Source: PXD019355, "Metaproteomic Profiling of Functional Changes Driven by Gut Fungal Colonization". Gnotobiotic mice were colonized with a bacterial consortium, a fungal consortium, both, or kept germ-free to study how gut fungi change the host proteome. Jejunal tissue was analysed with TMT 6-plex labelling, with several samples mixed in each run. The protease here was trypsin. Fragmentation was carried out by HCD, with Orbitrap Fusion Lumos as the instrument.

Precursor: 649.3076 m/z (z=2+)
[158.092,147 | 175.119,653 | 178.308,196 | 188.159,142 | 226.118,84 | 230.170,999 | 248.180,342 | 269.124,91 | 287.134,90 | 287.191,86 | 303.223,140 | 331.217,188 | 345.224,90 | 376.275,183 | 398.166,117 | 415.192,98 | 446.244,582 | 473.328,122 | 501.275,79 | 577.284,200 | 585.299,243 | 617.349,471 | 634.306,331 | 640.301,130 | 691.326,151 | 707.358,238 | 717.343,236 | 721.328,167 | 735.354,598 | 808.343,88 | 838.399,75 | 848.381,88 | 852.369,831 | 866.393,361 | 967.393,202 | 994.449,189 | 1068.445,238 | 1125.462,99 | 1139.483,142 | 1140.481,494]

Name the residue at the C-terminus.
The residue is arginine (R).

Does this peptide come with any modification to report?
Yes, the peptide bears a TMT 6/10/11-plex tag on the N-terminus.

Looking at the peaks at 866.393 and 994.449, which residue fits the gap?
It works out to 128.056, which fits glutamine (Q) (residue mass 128.059).

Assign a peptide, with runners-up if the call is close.
[+229.1629]-TDMGTMQER - 99%

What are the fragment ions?
y1 175.119
y6 721.328
y7 852.369
y8 967.393
b1 331.217
b2 446.244
b3 577.284
b4 634.306
b5 735.354
b6 866.393
b7 994.449
y1-NH3 158.092
y2-NH3 287.134
y3-NH3 415.192
b5-H2O 717.343
b6-H2O 848.381
a1 303.223
a5 707.358
a6 838.399
p-H2O(2+) 640.301
cleaved tag 230.170

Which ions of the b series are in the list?
b1, b2, b3, b4, b5, b6 and b7.

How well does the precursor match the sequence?
The mass error is +0.1 ppm, as the calculated m/z is 649.3075.

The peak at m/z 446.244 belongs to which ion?
m/z 446.244 is b2: the first 2 residues (TD), charge 1+.

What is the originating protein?
ATP synthase F(1) complex catalytic subunit beta, mitochondrial (Atp5f1b, P56480), residues 337 to 345.